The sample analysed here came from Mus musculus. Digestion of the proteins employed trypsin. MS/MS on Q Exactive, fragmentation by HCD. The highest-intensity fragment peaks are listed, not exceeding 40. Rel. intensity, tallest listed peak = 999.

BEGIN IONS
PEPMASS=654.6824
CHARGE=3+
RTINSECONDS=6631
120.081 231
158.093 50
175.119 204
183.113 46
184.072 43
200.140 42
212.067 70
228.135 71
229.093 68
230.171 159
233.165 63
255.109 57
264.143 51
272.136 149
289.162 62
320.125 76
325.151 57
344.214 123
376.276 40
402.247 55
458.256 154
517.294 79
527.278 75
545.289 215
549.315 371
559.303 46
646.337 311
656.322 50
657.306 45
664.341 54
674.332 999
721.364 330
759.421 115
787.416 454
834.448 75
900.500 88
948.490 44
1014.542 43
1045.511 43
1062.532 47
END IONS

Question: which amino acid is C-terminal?
R (arginine).

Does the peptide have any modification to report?
Yes, it carries a TMT 6/10/11-plex tag on the N-terminus and deamidation on N11.

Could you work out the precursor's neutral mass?
1961.025 Da, calculated as (m/z − 1.00728) × 3.

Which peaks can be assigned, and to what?
674.332: b4, 787.416: b5, 549.315: y4, 721.364: y6, 646.337: a4, 120.081: Imm-F, 545.289: b3, 175.119: y1, 230.171: whole tag, 458.256: b2, 272.136: y2-NH3, 344.214: b1, 759.421: a5, 900.500: b6, 517.294: a3, 320.125: internal GN(+0.98)F, 834.448: y7, 527.278: b3-H2O, 228.135: internal LN, 229.093: internal NN, 289.162: y2, 402.247: y3, 664.341: y5, 656.322: b4-H2O, 158.093: y1-NH3, 1062.532: y9, 657.306: b4-NH3, 948.490: y8, 1045.511: y9-NH3, 1014.542: b7, 200.140: internal LN-CO

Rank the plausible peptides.
(+229.16)-NNSELLNNLGN(+0.98)FINR
Probability: 99%
Runners-up: n/a